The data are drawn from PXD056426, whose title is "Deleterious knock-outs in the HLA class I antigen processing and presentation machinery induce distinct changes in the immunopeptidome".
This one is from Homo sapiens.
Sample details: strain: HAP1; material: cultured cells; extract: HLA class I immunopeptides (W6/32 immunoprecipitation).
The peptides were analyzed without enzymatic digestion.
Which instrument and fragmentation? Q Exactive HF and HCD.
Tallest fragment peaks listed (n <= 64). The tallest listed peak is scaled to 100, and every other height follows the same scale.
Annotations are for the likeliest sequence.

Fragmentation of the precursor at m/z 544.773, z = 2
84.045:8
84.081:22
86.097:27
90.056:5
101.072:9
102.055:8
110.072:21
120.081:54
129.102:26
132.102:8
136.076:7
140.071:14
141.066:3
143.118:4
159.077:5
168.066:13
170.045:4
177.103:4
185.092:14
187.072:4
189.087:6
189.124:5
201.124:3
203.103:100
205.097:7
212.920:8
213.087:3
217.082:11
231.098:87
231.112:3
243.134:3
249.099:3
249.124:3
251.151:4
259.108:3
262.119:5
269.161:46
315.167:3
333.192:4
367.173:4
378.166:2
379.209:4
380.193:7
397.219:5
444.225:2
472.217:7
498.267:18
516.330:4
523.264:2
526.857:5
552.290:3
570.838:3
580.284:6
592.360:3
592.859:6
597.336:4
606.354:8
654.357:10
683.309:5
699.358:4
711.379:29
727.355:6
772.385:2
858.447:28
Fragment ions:
- 132.102: y1
- 269.161: y2
- 397.219: y3
- 498.267: y4
- 597.336: y5
- 654.357: y6
- 711.379: y7
- 858.447: y8
- 231.098: b2
- 378.166: b3
- 251.151: y2-H2O
- 379.209: y3-H2O
- 380.193: y3-NH3
- 213.087: b2-H2O
- 203.103: a2
- 177.103: internal FG-CO
- 201.124: internal VT
- 205.097: internal FG
- 262.119: internal FGG
- 315.167: internal GGVT
- 367.173: internal TQH
- 84.045: immonium E-H2O
- 86.097: immonium L/I
- 101.072: immonium Q
- 102.055: immonium E
- 110.072: immonium H
- 120.081: immonium F
Ranked matches:
1. TEFGGVTQHL	near certain
Theoretical neutral mass: 1087.5298 Da
Intensity explained: 68%
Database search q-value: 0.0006
Protein match: Separin (ESPL1, Q14674)
Location: 1062-1071
Measured neutral mass: 1087.531 Da